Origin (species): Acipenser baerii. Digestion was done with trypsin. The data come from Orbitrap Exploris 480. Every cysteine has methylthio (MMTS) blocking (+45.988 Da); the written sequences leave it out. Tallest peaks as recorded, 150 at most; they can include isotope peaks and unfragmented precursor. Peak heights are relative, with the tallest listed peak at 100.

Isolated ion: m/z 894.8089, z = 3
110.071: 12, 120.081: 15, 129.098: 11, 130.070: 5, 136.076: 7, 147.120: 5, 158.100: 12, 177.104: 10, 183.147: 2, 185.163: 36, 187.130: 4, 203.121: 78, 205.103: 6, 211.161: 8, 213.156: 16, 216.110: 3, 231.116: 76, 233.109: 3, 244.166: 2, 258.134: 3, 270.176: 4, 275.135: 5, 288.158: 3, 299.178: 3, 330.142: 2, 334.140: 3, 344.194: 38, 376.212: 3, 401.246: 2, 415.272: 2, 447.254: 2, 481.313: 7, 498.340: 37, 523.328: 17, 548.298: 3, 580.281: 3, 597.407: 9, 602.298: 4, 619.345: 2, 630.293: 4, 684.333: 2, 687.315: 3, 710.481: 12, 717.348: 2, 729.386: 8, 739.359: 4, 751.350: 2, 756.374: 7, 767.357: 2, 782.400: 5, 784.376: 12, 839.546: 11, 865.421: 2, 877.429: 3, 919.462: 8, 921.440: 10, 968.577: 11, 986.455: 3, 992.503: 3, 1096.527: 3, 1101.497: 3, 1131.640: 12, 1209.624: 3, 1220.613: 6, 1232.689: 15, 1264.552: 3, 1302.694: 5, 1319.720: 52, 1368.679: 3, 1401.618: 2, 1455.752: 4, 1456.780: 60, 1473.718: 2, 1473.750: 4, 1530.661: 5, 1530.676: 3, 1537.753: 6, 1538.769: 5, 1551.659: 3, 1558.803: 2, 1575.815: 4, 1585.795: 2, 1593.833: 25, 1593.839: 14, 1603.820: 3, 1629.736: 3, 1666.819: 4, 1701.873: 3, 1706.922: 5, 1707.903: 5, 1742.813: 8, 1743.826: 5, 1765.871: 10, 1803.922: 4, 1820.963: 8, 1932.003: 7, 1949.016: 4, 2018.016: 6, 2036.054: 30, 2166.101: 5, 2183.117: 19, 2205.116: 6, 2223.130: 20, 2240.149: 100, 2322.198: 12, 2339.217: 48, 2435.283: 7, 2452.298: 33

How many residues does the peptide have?
It has 23 residues.

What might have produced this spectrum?
1. MVLVGFSQNLHHSTYEELVPLIR	99%

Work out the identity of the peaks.
2240.149 (y19), 203.121 (a2), 231.116 (b2), 1456.780 (y12), 1319.720 (y11), 2339.217 (y20), 498.340 (y4), 2452.298 (y21), 2036.054 (y17), 2223.130 (y19-NH3), 2183.117 (y18), 120.081 (F immonium), 1232.689 (y10), 1593.839 (y13), 110.071 (H immonium), 2322.198 (y20-NH3), 1131.640 (y9), 968.577 (y8), 597.407 (y5), 1820.963 (y15), 1932.003 (y16-NH3), 2435.283 (y21-NH3), 481.313 (y4-NH3), 136.076 (Y immonium), 1302.694 (y11-NH3), 2166.101 (y18-NH3), 1706.922 (y14), 1949.016 (y16), 1575.815 (y13-H2O), 717.348 (b13-NH3++), 330.142 (int(SQN))